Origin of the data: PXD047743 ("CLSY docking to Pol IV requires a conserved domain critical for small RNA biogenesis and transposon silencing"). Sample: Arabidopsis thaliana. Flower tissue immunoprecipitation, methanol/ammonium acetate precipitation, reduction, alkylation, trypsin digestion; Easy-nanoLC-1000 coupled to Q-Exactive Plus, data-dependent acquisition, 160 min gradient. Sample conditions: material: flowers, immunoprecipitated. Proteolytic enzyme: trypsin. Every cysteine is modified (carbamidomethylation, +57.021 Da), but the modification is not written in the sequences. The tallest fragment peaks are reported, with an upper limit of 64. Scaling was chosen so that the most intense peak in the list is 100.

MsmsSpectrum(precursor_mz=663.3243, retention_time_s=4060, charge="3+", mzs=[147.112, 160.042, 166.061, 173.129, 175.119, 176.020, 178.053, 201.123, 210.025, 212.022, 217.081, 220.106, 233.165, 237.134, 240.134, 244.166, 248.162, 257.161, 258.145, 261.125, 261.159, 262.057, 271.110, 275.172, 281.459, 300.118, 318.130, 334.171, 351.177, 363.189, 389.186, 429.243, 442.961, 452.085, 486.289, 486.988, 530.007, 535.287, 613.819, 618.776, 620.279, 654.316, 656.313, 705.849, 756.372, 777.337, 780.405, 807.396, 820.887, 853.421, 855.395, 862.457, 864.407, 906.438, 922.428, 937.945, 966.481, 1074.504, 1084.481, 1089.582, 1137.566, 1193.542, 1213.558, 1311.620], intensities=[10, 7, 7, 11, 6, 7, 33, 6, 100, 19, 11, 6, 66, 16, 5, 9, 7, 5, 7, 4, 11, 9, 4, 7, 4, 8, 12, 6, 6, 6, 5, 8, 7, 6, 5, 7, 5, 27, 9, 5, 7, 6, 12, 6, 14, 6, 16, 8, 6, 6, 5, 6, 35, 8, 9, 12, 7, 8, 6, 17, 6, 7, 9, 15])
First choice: LFSETVSSSKDSANPYQK
ID confidence: 99%
Modified residues: none
Elemental formula: C86H134N22O32
Calculated monoisotopic mass: 1986.9535 Da
Share of listed intensity explained: 38%
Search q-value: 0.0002
Neutral mass: 1986.951 Da
Residues the ladder does not order: S9-K10, S12-N14, P15-Y16
Peak annotations:
147.11 → y1 +K
275.17 → y2 +Q
535.29 → y4 +PY
807.40 → y7 +SAN
922.43 → y8 +D
1137.57 → y10 +SK
1311.62 → y12 +SS
656.31 → y12 2+
705.85 → y13 2+ +V
756.37 → y14 2+ +T
820.89 → y15 2+ +E
864.41 → y16 2+ +S
937.95 → y17 2+ +F
261.16 → b2 +LF
257.16 → y2-H2O
258.15 → y2-NH3
855.40 → y16-H2O 2+
233.17 → a2
300.12 → int SET-H2O
318.13 → int SET